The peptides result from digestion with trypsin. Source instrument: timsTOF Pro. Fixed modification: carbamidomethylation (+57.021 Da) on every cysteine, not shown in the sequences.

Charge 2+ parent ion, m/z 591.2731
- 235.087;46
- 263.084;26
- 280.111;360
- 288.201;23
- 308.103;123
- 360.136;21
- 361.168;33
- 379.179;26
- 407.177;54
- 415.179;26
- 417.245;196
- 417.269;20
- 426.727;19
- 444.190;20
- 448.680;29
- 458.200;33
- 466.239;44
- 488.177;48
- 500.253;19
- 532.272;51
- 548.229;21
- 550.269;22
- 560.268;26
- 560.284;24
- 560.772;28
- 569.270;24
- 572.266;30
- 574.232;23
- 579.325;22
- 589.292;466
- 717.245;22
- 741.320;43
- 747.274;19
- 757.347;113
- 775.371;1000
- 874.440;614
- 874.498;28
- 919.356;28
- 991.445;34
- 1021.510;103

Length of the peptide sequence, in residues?
9 amino acid residues.

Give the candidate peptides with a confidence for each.
CFVWGDELR (secure, 99%)

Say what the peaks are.
280.111 a2, 288.201 y2, 308.103 b2, 379.179 a3, 407.177 b3, 415.179 int GDEL, 417.245 y3, 458.200 int VWGD, 488.177 int WGDE, 532.272 y4, 572.266 y5-NH3, 589.292 y5, 775.371 y6, 874.440 y7, 1021.510 y8

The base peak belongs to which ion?
Peak m/z 775.371 -> y6: the last 6 residues (WGDELR), charge 1+.

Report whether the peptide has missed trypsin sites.
No.